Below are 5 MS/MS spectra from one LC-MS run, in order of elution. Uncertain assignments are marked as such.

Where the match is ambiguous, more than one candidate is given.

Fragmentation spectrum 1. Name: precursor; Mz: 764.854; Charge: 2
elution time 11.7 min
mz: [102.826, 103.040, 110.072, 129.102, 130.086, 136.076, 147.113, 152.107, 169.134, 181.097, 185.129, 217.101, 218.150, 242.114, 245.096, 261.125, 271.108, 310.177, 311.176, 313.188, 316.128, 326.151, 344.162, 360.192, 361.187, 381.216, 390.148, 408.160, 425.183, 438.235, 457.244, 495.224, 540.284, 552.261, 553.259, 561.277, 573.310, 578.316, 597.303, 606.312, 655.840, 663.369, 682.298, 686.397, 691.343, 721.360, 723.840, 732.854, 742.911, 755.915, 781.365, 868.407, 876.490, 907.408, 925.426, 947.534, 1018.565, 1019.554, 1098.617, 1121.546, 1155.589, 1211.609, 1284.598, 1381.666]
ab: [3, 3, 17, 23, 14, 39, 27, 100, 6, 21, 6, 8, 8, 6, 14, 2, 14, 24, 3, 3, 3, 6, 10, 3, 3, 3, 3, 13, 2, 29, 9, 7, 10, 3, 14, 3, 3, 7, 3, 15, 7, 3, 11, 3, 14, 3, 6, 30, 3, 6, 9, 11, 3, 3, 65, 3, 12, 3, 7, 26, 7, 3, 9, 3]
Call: M[+15.9949]PYK[+68.0262]GSVEN[+0.9840]GAYK
Match probability: 90%
Interpreted peaks:
147.113 y1
310.177 y2
381.216 y3
438.235 y4
553.259 y5
682.298 y6
781.365 y7
868.407 y8
925.426 y9
1121.546 y10
561.277 y10^2
1381.666 y12
691.343 y12^2
245.096 b2
408.160 b3
129.102 y1-18
130.086 y1-17
907.408 y9-18
181.097 b2-64
344.162 b3-64
390.148 b3-18
540.284 b4-64
597.303 b5-64
217.101 a2
732.854 parent-64^2
261.125 internal PY
360.192 internal YK[+68.0262]
457.244 internal PYK[+68.0262]
136.076 imm. Y

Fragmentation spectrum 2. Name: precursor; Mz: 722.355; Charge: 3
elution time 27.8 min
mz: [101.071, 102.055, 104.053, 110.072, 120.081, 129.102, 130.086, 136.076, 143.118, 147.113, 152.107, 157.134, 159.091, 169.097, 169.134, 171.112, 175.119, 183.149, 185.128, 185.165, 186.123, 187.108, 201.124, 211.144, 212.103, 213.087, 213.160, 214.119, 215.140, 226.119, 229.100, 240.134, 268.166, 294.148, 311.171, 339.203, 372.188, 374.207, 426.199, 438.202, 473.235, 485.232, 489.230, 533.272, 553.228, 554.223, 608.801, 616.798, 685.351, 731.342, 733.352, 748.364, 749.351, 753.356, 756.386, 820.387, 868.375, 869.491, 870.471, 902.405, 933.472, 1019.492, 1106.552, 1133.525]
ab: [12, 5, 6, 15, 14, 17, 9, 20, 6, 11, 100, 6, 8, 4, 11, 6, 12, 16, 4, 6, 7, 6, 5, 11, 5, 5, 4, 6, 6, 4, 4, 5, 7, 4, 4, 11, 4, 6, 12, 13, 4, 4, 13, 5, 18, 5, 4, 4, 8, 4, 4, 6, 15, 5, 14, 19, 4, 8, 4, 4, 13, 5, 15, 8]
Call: VSGQTQFN[+0.9840]GVNVLAK[+68.0262]DGSM[+15.9949]K
Match probability: 80%
Lower-ranked matches: VSGQTQFNGVN[+0.9840]VLAK[+68.0262]DGSM[+15.9949]K - 5%
Interpreted peaks under the best match:
147.113 y1
294.148 y2
438.202 y4
553.228 y5
749.351 y6
820.387 y7
933.472 y8
187.108 b2
372.188 b4
473.235 b5
748.364 b7
1133.525 b11
129.102 y1-18
130.086 y1-17
489.230 y5-64
685.351 y6-64
756.386 y7-64
169.097 b2-18
226.119 b3-18
731.342 b7-17
902.405 b9-18
101.071 imm. Q
104.053 imm. M
120.081 imm. F

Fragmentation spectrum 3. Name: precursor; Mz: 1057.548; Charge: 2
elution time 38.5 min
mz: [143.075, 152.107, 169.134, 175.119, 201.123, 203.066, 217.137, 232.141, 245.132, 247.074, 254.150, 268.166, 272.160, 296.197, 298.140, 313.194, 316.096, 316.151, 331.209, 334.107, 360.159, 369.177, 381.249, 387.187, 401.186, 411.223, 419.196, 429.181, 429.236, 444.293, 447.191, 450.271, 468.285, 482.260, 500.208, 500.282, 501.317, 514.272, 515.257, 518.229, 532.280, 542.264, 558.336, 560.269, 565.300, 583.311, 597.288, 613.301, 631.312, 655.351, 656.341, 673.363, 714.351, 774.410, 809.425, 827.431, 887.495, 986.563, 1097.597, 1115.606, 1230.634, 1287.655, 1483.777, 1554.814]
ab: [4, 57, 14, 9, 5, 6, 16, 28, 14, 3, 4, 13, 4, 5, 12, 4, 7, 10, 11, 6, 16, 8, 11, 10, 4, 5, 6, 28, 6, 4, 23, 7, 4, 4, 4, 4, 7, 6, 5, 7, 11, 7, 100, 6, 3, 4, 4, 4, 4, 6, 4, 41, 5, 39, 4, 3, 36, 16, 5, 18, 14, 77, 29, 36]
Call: LMDSIAK[+68.0262]GDEVLTN[+0.9840]GGLVGR
Match probability: 90%
Interpreted peaks:
175.119 y1
232.141 y2
331.209 y3
444.293 y4
501.317 y5
558.336 y6
673.363 y7
774.410 y8
887.495 y9
986.563 y10
1115.606 y11
1230.634 y12
1287.655 y13
1483.777 y14
1554.814 y15
245.132 b2
360.159 b3
447.191 b4
631.312 b6
827.431 b7
656.341 y7-17
1097.597 y11-18
429.181 b4-18
542.264 b5-18
613.301 b6-18
809.425 b7-18
217.137 a2
419.196 a4
201.123 internal SI
203.066 internal DS
247.074 internal MD
254.150 internal K[+68.0262]G
268.166 internal AK[+68.0262]
272.160 internal SIA
298.140 internal DSI-18
316.096 internal MDS-18
316.151 internal DSI
334.107 internal MDS
369.177 internal K[+68.0262]GD
381.249 internal IAK[+68.0262]
387.187 internal DSIA
429.236 internal VLTN[+0.9840]
468.285 internal SIAK[+68.0262]

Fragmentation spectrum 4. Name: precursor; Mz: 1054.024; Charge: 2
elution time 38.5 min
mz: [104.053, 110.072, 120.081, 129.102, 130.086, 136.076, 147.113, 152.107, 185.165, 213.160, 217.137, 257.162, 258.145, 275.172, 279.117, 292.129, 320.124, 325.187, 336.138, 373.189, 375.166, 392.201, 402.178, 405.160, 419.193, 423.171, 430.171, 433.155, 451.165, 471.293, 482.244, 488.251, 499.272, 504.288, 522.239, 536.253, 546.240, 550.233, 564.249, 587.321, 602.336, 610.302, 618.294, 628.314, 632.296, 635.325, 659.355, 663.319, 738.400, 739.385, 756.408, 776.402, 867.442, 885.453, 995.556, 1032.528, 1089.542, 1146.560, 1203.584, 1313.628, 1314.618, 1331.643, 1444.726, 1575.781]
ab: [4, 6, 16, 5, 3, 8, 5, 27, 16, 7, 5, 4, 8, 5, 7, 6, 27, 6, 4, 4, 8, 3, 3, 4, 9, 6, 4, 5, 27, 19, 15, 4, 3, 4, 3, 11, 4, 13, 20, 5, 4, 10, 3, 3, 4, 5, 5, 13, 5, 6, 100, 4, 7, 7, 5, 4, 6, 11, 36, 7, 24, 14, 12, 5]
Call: VIN[+0.9840]GFMIQGGGFEPGMK[+68.0262]QK
Match probability: 90%
Interpreted peaks:
147.113 y1
275.172 y2
471.293 y3
602.336 y4
659.355 y5
756.408 y6
885.453 y7
1032.528 y8
1089.542 y9
1146.560 y10
1203.584 y11
1331.643 y12
1444.726 y13
1575.781 y14
213.160 b2
663.319 b6
776.402 b7
129.102 y1-18
130.086 y1-17
257.162 y2-18
258.145 y2-17
739.385 y6-17
867.442 y7-18
1313.628 y12-18
1314.618 y12-17
185.165 a2
635.325 a6
279.117 internal FM
320.124 internal N[+0.9840]GF
325.187 internal K[+68.0262]Q
336.138 internal GFM
373.189 internal MIQ
392.201 internal FMI
451.165 internal N[+0.9840]GFM
482.244 internal PGMK[+68.0262]
610.302 internal PGMK[+68.0262]Q
104.053 imm. M
120.081 imm. F

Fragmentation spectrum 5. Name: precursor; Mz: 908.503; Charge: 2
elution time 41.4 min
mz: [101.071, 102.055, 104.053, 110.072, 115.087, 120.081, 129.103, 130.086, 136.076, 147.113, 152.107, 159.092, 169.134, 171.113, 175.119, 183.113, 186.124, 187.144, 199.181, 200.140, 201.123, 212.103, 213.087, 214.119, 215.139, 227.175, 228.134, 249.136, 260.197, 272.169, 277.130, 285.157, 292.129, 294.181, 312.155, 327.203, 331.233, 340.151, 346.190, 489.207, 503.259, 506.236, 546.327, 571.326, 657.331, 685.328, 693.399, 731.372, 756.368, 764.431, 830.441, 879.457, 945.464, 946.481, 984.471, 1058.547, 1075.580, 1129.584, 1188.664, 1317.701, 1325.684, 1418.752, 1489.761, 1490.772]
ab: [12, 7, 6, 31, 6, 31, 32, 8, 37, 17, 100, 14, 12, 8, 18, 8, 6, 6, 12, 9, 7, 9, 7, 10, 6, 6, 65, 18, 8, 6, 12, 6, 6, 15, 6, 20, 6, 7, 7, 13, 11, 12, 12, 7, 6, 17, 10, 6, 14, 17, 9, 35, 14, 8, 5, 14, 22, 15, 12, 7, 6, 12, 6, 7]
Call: INVATELK[+68.0262]N[+0.9840]AFSQALK
Match probability: 90%
Interpreted peaks:
147.113 y1
260.197 y2
331.233 y3
546.327 y5
693.399 y6
764.431 y7
879.457 y8
1075.580 y9
1188.664 y10
1317.701 y11
1418.752 y12
228.134 b2
327.203 b3
129.103 y1-18
130.086 y1-17
1058.547 y9-17
200.140 a2
285.157 internal NVA
101.071 imm. Q
102.055 imm. E
120.081 imm. F

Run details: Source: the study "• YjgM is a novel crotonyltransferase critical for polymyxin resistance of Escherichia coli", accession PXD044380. The analysed material came from Escherichia coli. Recorded for this sample: material: whole-cell protein; genotype: wild type; extract: crotonyl-lysine peptide enrichment. Proteins were digested with trypsin. The spectra come from Q Exactive, and fragmentation was by HCD.